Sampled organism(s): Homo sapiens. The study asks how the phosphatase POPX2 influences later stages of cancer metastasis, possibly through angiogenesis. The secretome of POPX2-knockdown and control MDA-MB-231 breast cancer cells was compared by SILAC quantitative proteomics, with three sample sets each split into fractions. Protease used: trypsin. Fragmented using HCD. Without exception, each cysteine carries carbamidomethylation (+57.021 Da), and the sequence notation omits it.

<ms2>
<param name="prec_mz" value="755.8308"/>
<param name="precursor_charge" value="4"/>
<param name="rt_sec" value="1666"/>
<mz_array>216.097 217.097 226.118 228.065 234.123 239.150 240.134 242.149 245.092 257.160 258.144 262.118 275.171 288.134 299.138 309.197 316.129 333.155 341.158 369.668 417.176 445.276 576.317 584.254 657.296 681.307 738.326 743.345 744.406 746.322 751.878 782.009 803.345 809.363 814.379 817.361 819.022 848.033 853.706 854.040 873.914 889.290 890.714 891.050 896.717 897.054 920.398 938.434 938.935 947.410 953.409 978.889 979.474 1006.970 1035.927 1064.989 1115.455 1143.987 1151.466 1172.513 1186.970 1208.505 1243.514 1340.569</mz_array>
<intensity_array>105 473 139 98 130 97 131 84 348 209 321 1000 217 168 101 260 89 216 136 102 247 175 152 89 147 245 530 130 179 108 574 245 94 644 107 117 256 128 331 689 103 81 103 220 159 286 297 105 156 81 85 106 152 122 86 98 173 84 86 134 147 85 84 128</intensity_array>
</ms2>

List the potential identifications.
FNAESQGCNHEEDAGVRCNTPAMGLQK
Conf.: very strong, 99%

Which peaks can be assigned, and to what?
| m/z | ion |
|---|---|
| 234.123 | a2 |
| 245.092 | b2-NH3 |
| 257.160 | y2-H2O |
| 258.144 | y2-NH3 |
| 262.118 | b2 |
| 275.171 | y2 |
| 316.129 | b3-NH3 |
| 333.155 | b3 |
| 445.276 | y4 |
| 576.317 | y5 |
| 744.406 | y7 |
| 751.878 | y14 2+ |
| 782.009 | y21 3+ |
| 853.706 | y23 3+ |
| 854.040 | y23 3+ isotope |
| 873.914 | y16 2+ |
| 896.717 | y24 3+ |
| 897.054 | y24 3+ isotope |
| 920.398 | y25 3+ |
| 938.434 | y17 2+ |
| 938.935 | y17 2+ isotope |
| 1006.970 | y18 2+ |
| 1172.513 | y21 2+ |